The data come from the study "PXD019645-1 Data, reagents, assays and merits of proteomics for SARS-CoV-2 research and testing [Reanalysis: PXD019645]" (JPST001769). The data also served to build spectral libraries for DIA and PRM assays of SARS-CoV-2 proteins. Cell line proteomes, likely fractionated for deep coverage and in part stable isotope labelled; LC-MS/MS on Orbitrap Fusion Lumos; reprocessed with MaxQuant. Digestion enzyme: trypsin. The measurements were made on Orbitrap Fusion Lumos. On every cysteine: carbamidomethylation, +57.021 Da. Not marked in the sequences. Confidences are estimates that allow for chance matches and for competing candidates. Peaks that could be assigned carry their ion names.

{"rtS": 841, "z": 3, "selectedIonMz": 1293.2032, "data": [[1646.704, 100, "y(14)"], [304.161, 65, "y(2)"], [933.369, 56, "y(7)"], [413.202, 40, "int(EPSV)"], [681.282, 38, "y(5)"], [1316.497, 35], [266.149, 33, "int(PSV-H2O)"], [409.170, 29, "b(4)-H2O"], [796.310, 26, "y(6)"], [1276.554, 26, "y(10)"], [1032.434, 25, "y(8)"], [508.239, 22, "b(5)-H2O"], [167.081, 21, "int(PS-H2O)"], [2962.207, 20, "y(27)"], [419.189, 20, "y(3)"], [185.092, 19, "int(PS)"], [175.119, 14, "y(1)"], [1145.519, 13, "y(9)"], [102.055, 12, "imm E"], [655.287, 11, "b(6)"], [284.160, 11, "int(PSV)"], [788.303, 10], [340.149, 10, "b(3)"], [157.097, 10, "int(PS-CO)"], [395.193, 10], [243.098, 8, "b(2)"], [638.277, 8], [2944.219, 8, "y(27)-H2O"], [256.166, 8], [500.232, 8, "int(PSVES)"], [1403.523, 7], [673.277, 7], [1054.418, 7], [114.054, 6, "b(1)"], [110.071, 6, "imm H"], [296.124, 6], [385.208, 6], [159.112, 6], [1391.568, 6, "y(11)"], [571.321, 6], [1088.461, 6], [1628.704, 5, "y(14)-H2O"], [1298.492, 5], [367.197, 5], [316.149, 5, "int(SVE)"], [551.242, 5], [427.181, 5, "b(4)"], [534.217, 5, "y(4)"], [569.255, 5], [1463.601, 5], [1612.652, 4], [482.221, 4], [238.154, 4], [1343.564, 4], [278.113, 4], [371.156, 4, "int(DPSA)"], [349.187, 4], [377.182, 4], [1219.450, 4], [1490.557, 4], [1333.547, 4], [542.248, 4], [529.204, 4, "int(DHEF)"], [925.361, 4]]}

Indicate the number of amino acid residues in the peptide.
36 residues long.

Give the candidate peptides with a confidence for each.
[+42.0106]-AEPSVESSSPGGSATSDDHEFDPSADMLVHDFDDER [near certain, 99%]

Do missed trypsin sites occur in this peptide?
There are none.

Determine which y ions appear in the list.
y1, y2, y3, y4, y5, y6, y7, y8, y9, y10, y11, y14 and y27.

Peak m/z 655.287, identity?
For m/z 655.287, the assignment is b(6): the first 6 residues (AEPSVE), charge 1+.

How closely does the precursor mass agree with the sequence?
Calculated m/z 1293.2012 implies an error of +1.6 ppm.